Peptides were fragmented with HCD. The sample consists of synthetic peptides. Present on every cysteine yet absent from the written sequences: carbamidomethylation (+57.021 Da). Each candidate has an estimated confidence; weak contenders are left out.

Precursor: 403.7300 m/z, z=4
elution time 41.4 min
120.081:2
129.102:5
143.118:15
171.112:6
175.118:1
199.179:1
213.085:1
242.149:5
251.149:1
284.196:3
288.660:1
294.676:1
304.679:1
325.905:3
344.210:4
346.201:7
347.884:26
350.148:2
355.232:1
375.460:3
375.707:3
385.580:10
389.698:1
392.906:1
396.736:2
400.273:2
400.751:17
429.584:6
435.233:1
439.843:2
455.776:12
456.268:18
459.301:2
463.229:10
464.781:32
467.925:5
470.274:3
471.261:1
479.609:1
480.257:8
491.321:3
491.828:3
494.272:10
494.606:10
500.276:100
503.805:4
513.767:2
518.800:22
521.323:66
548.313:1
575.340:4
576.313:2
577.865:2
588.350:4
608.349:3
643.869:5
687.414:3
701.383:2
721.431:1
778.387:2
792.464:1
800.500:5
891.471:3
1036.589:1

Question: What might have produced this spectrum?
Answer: IPDHLPFALKSAFR [99%]

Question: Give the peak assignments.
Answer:
imm(F) 120.081
y(1) 175.118
b(5)++ 288.660
y(5)++ 304.679
y(9)+++ 346.201
PDH internal 350.148
y(13)++++ 375.460
y(13)++++ isotope 375.707
y(7)++ 396.736
y(11)+++ 429.584
a(4) 435.233
b(4) 463.229
y(12)+++ 467.925
y(8)++ 470.274
y(4) 480.257
y(13)+++ 500.276
y(9)++ 518.800
y(10)++ 575.340
b(5) 576.313
y(5) 608.349
y(11)++ 643.869
y(12)++ 701.383
y(6) 721.431
y(7) 792.464
b(8) 891.471
y(9) 1036.589